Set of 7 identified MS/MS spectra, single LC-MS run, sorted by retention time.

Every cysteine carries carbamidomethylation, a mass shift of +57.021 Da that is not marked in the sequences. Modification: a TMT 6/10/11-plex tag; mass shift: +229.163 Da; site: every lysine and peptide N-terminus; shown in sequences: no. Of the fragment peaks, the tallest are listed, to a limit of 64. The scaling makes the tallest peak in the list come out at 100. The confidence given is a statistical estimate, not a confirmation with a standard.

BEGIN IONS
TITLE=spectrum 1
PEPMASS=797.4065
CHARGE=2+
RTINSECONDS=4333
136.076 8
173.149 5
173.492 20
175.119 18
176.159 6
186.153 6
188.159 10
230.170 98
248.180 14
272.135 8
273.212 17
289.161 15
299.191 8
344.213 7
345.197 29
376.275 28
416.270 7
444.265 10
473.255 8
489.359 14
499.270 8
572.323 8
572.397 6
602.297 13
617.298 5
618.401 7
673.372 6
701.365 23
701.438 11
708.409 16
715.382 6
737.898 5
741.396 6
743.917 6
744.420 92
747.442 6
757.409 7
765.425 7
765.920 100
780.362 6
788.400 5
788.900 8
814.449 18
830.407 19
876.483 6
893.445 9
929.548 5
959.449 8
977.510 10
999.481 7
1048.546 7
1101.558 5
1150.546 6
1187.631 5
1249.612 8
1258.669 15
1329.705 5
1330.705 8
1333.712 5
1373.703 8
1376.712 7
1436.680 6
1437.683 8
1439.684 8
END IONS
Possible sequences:
#1 DVQELYAAGENR - very strong, 99%
Molecular formula: C65[13C]4H109N18[15N]O24
Fragment ions: 175.12 y1 | 289.16 y2 | 617.30 y6 | 780.36 y7 | 893.45 y8 | 1150.55 y10 | 1249.61 y11 | 345.20 b1 | 444.27 b2 | 572.32 b3 | 701.37 b4 | 814.45 b5 | 977.51 b6 | 1048.55 b7 | 272.14 y2-NH3 | 416.27 a2 | 673.37 a4 | 788.40 prec-H2O^2 | 136.08 imm. Y | 230.17 intact tag | 788.90 prec-H2O^2 isotope
Likely co-fragmented peptide: NEEIDEM(ox)IK (2+), giving 376.28 y1 | 473.26 b2 | 489.36 y2 | 602.30 b3 | 715.38 b4 | 830.41 b5 | 959.45 b6

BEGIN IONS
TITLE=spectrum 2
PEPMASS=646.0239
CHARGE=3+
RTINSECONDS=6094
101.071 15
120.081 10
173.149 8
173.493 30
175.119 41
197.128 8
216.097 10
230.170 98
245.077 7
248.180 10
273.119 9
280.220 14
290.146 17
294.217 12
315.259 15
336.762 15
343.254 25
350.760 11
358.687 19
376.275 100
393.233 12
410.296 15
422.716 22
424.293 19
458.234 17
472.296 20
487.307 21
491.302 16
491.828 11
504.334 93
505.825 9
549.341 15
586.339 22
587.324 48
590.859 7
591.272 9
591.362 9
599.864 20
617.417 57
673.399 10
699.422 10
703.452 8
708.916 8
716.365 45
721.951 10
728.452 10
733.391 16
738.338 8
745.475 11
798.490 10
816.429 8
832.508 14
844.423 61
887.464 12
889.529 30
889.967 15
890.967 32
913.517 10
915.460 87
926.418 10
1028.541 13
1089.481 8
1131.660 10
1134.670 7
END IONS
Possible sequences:
#1 KLFYSTFATEDR - very strong, 99%
Molecular formula: C84[13C]8H140N18[15N]2O25
Fragment ions: 175.12 y1 | 290.15 y2 | 591.27 y5 | 738.34 y6 | 926.42 y8 | 1089.48 y9 | 294.22 b1^2 | 350.76 b2^2 | 424.29 b3^2 | 505.83 b4^2 | 549.34 b5^2 | 599.86 b6^2 | 673.40 b7^2 | 708.92 b8^2 | 273.12 y2-NH3 | 590.86 b6-H2O^2 | 120.08 imm. F | 230.17 intact tag | 591.36 b6-H2O^2 isotope

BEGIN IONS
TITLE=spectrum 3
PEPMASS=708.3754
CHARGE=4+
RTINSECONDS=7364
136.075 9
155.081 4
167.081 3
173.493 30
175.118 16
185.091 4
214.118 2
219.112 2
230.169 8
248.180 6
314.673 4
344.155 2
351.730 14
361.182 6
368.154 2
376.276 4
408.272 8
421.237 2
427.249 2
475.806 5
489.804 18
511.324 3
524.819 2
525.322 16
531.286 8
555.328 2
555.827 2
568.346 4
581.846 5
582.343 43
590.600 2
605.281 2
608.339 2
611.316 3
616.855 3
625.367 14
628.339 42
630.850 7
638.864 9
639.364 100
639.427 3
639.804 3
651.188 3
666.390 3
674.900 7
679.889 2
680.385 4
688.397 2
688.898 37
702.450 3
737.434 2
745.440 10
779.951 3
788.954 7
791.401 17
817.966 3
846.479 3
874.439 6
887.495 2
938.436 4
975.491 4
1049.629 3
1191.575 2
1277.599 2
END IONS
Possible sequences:
#1 KDLYANNVLSGGTTM(ox)YPGIADR - very strong, 99%
Molecular formula: C118[13C]8H202N30[15N]2O39S
Fragment ions: 175.12 y1 | 361.18 y3 | 531.29 y5 | 628.34 y6 | 314.67 y6^2 | 791.40 y7 | 938.44 y8 | 702.45 b2 | 351.73 b2^2 | 408.27 b3^2 | 489.80 b4^2 | 1049.63 b5 | 525.32 b5^2 | 582.34 b6^2 | 639.36 b7^2 | 688.90 b8^2 | 745.44 b9^2 | 788.95 b10^2 | 344.16 y3-NH3 | 611.32 y6-NH3 | 874.44 y8-CH4SO | 975.49 y9-CH4SO | 630.85 b7-NH3^2 | 679.89 b8-H2O^2 | 680.39 b8-NH3^2 | 779.95 b10-H2O^2 | 887.50 b13-H2O^2 | 155.08 int(PG) | 214.12 int(NV) | 136.08 imm. Y | 230.17 intact tag

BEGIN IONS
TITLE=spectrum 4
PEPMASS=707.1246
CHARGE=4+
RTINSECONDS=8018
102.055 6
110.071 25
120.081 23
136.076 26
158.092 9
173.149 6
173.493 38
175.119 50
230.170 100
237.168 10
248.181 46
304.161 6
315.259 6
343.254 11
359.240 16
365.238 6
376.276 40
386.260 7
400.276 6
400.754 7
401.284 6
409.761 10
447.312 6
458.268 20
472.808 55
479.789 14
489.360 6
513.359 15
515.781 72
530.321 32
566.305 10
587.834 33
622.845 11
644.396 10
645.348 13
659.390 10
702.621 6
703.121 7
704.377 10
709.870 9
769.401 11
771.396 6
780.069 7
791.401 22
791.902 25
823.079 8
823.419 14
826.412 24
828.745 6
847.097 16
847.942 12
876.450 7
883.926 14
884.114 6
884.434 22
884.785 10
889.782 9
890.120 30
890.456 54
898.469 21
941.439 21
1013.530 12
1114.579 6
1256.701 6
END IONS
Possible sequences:
#1 LGLMRDDTIYEDDDVKEAIR - very strong, 99%
Molecular formula: C116[13C]8H203N29[15N]2O41S
Fragment ions: 175.12 y1 | 359.24 y3 | 472.81 y6^2 | 530.32 y7^2 | 587.83 y8^2 | 645.35 y9^2 | 709.87 y10^2 | 791.40 y11^2 | 847.94 y12^2 | 898.47 y13^2 | 343.25 b1 | 400.28 b2 | 513.36 b3 | 644.40 b4 | 400.75 b5^2 | 458.27 b6^2 | 515.78 b7^2 | 566.31 b8^2 | 622.85 b9^2 | 704.38 b10^2 | 826.41 b12^2 | 883.93 b13^2 | 941.44 b14^2 | 780.07 b16^3 | 823.08 b17^3 | 158.09 y1-NH3 | 1013.53 b7-NH3 | 1114.58 b8-NH3 | 315.26 a1 | 702.62 prec-H2O^4 | 102.06 imm. E | 136.08 imm. Y | 230.17 intact tag | 791.90 y11^2 isotope | 823.42 b17^3 isotope | 884.43 b13^2 isotope

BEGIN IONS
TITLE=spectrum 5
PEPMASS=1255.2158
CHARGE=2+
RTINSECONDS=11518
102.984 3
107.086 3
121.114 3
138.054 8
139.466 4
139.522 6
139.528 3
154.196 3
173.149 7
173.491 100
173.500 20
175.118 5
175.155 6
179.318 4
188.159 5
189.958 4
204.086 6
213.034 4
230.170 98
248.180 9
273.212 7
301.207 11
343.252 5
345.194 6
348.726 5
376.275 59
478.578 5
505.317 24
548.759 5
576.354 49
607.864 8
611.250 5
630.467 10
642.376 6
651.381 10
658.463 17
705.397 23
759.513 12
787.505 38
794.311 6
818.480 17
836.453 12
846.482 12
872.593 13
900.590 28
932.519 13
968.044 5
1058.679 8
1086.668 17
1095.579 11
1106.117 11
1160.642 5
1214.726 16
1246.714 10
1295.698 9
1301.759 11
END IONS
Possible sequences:
#1 AKELWQSIYNLEAEK - very strong, 99%
Molecular formula: C107[13C]12H188N23[15N]3O32
Fragment ions: 376.28 y1 | 505.32 y2 | 576.35 y3 | 705.40 y4 | 818.48 y5 | 932.52 y6 | 1095.58 y7 | 1295.70 y9 | 301.21 b1 | 658.46 b2 | 787.51 b3 | 900.59 b4 | 1086.67 b5 | 1214.73 b6 | 1301.76 b7 | 651.38 b7^2 | 846.48 b10^2 | 642.38 b7-H2O^2 | 273.21 a1 | 630.47 a2 | 759.51 a3 | 872.59 a4 | 1058.68 a5 | 230.17 intact tag

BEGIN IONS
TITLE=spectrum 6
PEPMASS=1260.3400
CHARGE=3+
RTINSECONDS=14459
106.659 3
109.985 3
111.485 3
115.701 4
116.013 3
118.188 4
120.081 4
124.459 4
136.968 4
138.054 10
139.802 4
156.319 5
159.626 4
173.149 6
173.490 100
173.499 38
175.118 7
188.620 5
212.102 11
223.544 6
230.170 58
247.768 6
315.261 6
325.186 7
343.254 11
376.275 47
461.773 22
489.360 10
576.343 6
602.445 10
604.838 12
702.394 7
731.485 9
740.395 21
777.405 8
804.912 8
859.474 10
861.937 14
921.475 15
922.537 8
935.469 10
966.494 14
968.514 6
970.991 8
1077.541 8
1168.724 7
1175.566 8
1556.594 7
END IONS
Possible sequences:
#1 YGKDATNVGDEGGFAPNILENNEALELLK - strong, 90%
Molecular formula: C159[13C]12H271N38[15N]3O54
Fragment ions: 376.28 y1 | 489.36 y2 | 602.45 y3 | 731.49 y4 | 922.54 b4 | 461.77 b4^2 | 604.84 b7^2 | 740.40 b10^2 | 804.91 b11^2 | 861.94 b13^2 | 935.47 b14^2 | 970.99 b15^2 | 325.19 int(PNI) | 120.08 imm. F | 230.17 intact tag

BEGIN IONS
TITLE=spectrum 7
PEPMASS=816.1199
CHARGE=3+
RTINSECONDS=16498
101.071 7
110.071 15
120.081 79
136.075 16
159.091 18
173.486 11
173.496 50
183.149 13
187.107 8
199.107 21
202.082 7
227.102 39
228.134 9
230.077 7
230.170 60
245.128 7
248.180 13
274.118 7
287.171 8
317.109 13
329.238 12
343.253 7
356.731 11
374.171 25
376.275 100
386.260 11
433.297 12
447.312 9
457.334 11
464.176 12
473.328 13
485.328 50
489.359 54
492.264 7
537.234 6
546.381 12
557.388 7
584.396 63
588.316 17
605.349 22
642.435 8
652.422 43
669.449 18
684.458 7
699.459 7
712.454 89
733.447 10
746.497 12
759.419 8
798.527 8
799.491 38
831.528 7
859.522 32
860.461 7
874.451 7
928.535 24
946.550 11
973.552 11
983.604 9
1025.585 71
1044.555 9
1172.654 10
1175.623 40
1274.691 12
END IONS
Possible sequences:
#1 VGVVQFSNDVFPEFYLK - very strong, 99%
Molecular formula: C112[13C]8H178N22[15N]2O30
Fragment ions: 376.28 y1 | 489.36 y2 | 652.42 y3 | 799.49 y4 | 928.54 y5 | 1025.59 y6 | 1172.65 y7 | 329.24 b1 | 386.26 b2 | 485.33 b3 | 584.40 b4 | 712.45 b5 | 859.52 b6 | 946.55 b7 | 1175.62 b9 | 1274.69 b10 | 457.33 a3 | 684.46 a5 | 831.53 a6 | 199.11 int(PE-CO) | 202.08 int(SN) | 227.10 int(PE) | 228.13 int(VQ) | 230.08 int(ND) | 245.13 int(FP) | 317.11 int(SND) | 374.17 int(FPE) | 464.18 int(FSND) | 537.23 int(PEFY) | 101.07 imm. Q | 120.08 imm. F | 136.08 imm. Y | 230.17 intact tag

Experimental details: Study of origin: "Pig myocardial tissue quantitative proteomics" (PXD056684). Taxon: Sus scrofa domesticus. The study asks how low cumulative doses of doxorubicin affect the myocardium of pigs with pre-existing left ventricular pressure overload from aortic banding. Sixteen pigs were split into control, doxorubicin, banding and banding plus doxorubicin groups, and the heart tissue was analysed by TMT10plex quantitative proteomics, with groups mixed within each multiplex run. Myocardial proteins were digested with trypsin on 30K filters and labelled with TMT10plex. Peptides were separated on a 50 cm C18 nano-column with a 300 min gradient and analysed on an Orbitrap Fusion by DDA with HCD fragmentation. Conditions of this sample: strain: Large White; material: myocardial tissue. For digestion, trypsin was used. Note that the data were acquired on Orbitrap Fusion with HCD fragmentation.